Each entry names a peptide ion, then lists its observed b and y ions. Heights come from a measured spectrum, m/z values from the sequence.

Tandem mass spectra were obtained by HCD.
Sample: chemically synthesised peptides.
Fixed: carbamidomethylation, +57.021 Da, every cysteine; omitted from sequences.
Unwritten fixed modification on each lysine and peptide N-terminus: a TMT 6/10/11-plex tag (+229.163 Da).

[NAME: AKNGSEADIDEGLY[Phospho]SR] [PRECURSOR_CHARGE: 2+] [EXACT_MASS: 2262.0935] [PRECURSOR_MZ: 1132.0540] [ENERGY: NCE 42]
idx	Peak m/z	Relative intensity %	Ion
1	175.119	100	y1
2	616.338	95	b8++
3	675.286	91	y5
4	804.329	80	y6
5	1231.668	62	b8
6	1032.440	60	y8
7	730.393	53	b10++
8	301.207	43	b1
9	1459.779	30	b10
10	262.151	28	y2
11	658.465	28	b2
12	772.508	26	b3
13	1045.604	24	b6
14	505.181	20	y3
15	618.265	13	y4
16	829.530	13	b4
17	794.915	10	b11++
18	823.425	10	b12++
19	1116.641	10	b7
20	1344.752	10	b9
21	672.880	7	b9++
$$$$

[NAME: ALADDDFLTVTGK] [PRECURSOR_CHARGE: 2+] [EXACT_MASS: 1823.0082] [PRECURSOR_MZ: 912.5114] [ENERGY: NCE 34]
idx	Peak m/z	Relative intensity %	Ion
1	830.409	100	b6
2	534.345	93	y3
3	600.355	78	b4
4	301.207	73	b1
5	414.291	64	b2
6	715.382	63	b5
7	994.613	61	y7
8	433.297	58	y2
9	734.461	58	y5
10	977.478	42	b7
11	1090.562	42	b8
12	633.413	40	y4
13	1224.667	39	y9
14	1109.640	38	y8
15	485.328	35	b3
16	376.276	30	y1
17	847.545	28	y6
18	1410.731	27	y11
19	1191.609	24	b9
20	1339.694	23	y10
21	1523.815	19	y12
22	1290.678	15	b10
23	1391.726	11	b11
24	1448.747	4	b12
$$$$

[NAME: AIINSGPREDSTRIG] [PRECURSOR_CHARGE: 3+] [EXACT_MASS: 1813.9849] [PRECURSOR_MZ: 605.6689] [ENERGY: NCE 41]
idx	Peak m/z	Relative intensity %	Ion
1	414.291	100	b2
2	533.304	88	y5
3	301.207	64	b1
4	527.375	54	b3
5	641.851	49	b10++
6	641.418	39	b4
7	777.374	25	y7
8	735.891	23	b12++
9	785.472	23	b6
10	685.367	16	b11++
11	728.450	13	b5
12	345.224	12	y3
13	701.358	12	y13++
14	446.272	11	y4
15	757.900	11	y14++
16	544.278	8	y10++
17	515.767	7	y9++
18	587.794	7	y11++
19	519.817	6	b8++
20	584.338	5	b9++
21	644.816	3	y12++
$$$$

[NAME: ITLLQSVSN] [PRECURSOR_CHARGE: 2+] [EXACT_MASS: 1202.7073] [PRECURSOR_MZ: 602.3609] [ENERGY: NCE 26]
idx	Peak m/z	Relative intensity %	Ion
1	220.093	100	y2
2	885.561	86	b6
3	984.629	80	b7
4	798.529	65	b5
5	670.470	57	b4
6	557.386	32	b3
7	133.061	28	y1
8	1071.661	27	b8
$$$$